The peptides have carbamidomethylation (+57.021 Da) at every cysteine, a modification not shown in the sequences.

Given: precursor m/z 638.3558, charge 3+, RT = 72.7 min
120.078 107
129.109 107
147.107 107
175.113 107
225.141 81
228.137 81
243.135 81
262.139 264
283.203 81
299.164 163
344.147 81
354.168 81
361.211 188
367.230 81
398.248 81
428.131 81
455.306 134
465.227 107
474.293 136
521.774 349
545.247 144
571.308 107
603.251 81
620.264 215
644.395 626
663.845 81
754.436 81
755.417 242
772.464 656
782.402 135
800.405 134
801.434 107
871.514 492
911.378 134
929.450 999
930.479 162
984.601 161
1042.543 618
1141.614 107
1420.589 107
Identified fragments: [(262.139, "y2 +DK"), (361.211, "y3 +V"), (474.293, "y4 +I"), (644.395, "y6 +GI"), (772.464, "y7 +Q"), (871.514, "y8 +V"), (984.601, "y9 +L"), (455.306, "b5"), (800.405, "b8 +EDT"), (929.450, "b9 +E"), (465.227, "b9^2+"), (1042.543, "b10 +L"), (521.774, "b10^2+"), (1141.614, "b11 +V"), (571.308, "b11^2+"), (663.845, "b13^2+ +QG"), (754.436, "y7-H2O"), (755.417, "y7-NH3"), (782.402, "b8-H2O"), (243.135, "int(LE)")]
Likeliest peptide: VGGKLEDTELVQGIIVDK (prob. 0.99)
Mods: none
Calculated monoisotopic mass: 1912.0517 Da
Precursor error: -3.2 ppm
Explained intensity: 72%
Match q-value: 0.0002
Observed mass: 1912.046 Da
Residues the ladder does not order: V1-L5, E6-T8, D17-K18

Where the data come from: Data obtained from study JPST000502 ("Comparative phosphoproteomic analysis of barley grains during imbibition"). Sample details: organism: Hordeum vulgare; strain: Golden Promise; material: embryo; extract: phosphopeptide enrichment (HAMMOC, titania). The proteins underwent trypsin digestion. The peptides were measured on TripleTOF 5600.